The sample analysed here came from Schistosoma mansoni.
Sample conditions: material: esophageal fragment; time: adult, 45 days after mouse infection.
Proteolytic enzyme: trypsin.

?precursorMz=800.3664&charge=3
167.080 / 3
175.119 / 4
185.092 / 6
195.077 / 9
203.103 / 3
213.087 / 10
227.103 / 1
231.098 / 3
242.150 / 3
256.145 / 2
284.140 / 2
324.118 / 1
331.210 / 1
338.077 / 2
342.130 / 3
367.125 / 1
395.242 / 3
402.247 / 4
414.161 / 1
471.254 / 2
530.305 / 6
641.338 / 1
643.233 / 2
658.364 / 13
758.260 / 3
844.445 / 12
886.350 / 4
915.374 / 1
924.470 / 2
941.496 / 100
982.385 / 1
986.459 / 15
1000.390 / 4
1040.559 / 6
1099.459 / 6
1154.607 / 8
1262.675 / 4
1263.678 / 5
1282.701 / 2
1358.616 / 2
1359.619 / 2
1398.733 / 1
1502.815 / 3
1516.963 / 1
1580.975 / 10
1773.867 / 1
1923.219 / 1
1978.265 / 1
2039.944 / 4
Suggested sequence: ETEPSNDNDDKNVPWQQAGVR, firm, 99%
Modified residues: none | Formula: C99H151N31O39 | Bond coverage: 12 of 20 | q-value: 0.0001 | Protein match: BAT2_N domain-containing protein (A0A3Q0KCD9) | Taxon: Schistosoma mansoni | Neutral mass: 2398.077 Da | Order taken from the database: E1-T2, P4-D10, G19-V20
Peak assignments: internal PS-18 167.08; y1 175.12; internal PS 185.09; a2 203.10; b2-18 213.09; internal EP 227.10; b2 231.10; internal PW-28 256.15; internal PW 284.14; y3 331.21; b3-18 342.13; y4 402.25; internal PSND 414.16; y8^2 471.25; y5 530.31; y6-17 641.34; internal PSNDND 643.23; y6 658.36; y7 844.45; y8-17 924.47; y8 941.50; y9 1040.56; y10 1154.61; y11 1282.70; y18 2039.94